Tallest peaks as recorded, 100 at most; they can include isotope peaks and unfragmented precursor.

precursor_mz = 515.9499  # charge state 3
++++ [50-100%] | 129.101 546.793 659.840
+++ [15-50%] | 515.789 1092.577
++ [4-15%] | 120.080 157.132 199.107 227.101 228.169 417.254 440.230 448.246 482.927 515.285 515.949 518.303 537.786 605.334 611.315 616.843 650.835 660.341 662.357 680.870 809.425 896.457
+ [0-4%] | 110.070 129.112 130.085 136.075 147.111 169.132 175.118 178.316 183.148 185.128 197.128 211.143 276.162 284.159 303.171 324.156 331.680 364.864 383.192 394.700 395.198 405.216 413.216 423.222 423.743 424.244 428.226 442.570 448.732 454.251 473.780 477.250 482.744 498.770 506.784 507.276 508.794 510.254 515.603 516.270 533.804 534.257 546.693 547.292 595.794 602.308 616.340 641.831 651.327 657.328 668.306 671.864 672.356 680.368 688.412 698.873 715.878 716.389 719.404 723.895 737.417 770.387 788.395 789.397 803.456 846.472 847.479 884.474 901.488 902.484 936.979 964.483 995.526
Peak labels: 147.11 y1 +K, 417.25 y4 +GGR, 518.30 y5 +T, 605.33 y6 +S, 303.17 y6^2, 662.36 y7 +G, 331.68 y7^2, 809.43 y8 +F, 405.22 y8^2, 896.46 y9 +S, 448.73 y9^2, 995.53 y10 +V, 1092.58 y11 +P, 546.79 y11^2, 611.32 y12^2 +E, 659.84 y13^2 +P, 440.23 y13^3, 482.93 y14^3 +K, 228.17 b2 +VK, 276.16 b5^2 +PEP, 737.42 b7 +VS, 129.10 y1-H2O, 130.09 y1-NH3, 537.79 y11-H2O^2, 602.31 y12-H2O^2, 650.84 y13-H2O^2, 651.33 y13-NH3^2, 211.14 b2-NH3, 719.40 b7-H2O, 515.95 precursor^3, 169.13 PV-CO internal, 197.13 PV internal, 199.11 PE-CO internal, 227.10 PE internal, 284.16 PVS internal, 324.16 PEP internal, 423.22 PEPV internal, 510.25 PEPVS internal, 120.08 Imm-F, 129.11 Imm-R, 547.29 y11^2 13C, 660.34 y13^2 13C
Candidate: VKPEPVSFGSTGGRK
Match confidence: 99%
Other possibilities: -
Modifications: none
Chemical formula: C68H112N20O21
Monoisotopic mass: 1544.8311 Da
Bond coverage: 12 of 14
Order not shown by the fragments: G12-R14

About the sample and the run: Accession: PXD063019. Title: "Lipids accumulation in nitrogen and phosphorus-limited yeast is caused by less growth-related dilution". Species listed for the study: Yarrowia lipolytica and Rhodotorula toruloides. Recorded for this sample: strain: IFO0880; material: cells; method: label-free data-dependent acquisition, Orbitrap Fusion Lumos. Proteolysis was carried out with trypsin. Fragmentation was carried out by HCD.